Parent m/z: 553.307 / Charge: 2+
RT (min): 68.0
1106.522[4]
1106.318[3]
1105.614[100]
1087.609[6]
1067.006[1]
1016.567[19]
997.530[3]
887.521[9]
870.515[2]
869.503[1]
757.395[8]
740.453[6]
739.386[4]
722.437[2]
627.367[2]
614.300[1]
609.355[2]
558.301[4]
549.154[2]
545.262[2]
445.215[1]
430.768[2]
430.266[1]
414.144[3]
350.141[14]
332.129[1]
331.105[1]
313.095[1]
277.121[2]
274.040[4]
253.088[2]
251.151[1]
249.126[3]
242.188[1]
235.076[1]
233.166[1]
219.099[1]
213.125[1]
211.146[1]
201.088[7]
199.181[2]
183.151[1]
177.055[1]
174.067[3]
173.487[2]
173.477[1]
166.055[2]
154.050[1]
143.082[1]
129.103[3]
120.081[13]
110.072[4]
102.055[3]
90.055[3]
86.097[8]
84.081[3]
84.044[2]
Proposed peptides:
  KLHTFLFEA - 0.99
Modifications: none | Calculated mass: 1104.5968 Da | Share of listed intensity explained: 65% | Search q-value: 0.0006 | Protein match: G-protein coupled receptor 39 (GPR39, O43194) | Position in protein: 109-117 | Species: Homo sapiens | Measured neutral mass: 1104.599 Da | Order taken from the database: K1-L2, H3-F5
Interpreted peaks:
1106.522[4] <?>
1106.318[3] <?>
1105.614[100] <p>
1087.609[6] <?>
1067.006[1] <?>
1016.567[19] <b8>
997.530[3] <?>
887.521[9] <b7>
870.515[2] <?>
869.503[1] <b7-18>
757.395[8] <?>
740.453[6] <b6>
739.386[4] <?>
722.437[2] <b6-18>
627.367[2] <b5>
614.300[1] <?>
609.355[2] <b5-18>
558.301[4] <?>
549.154[2] <?>
545.262[2] <?>
445.215[1] <?>
430.768[2] <?>
430.266[1] <?>
414.144[3] <?>
350.141[14] <?>
332.129[1] <?>
331.105[1] <?>
313.095[1] <?>
277.121[2] <?>
274.040[4] <?>
253.088[2] <?>
251.151[1] <?>
249.126[3] <?>
242.188[1] <b2>
235.076[1] <?>
233.166[1] <?>
219.099[1] <y2>
213.125[1] <?>
211.146[1] <?>
201.088[7] <y2-18>
199.181[2] <?>
183.151[1] <?>
177.055[1] <?>
174.067[3] <?>
173.487[2] <?>
173.477[1] <?>
166.055[2] <?>
154.050[1] <?>
143.082[1] <?>
129.103[3] <?>
120.081[13] <immonium F>
110.072[4] <immonium H>
102.055[3] <immonium E>
90.055[3] <y1>
86.097[8] <immonium L/I>
84.081[3] <immonium K-17>
84.044[2] <immonium E-18>

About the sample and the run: The sample was obtained from Homo sapiens. A protease was not used on the sample before the peptides were measured. Instrument | Orbitrap Fusion.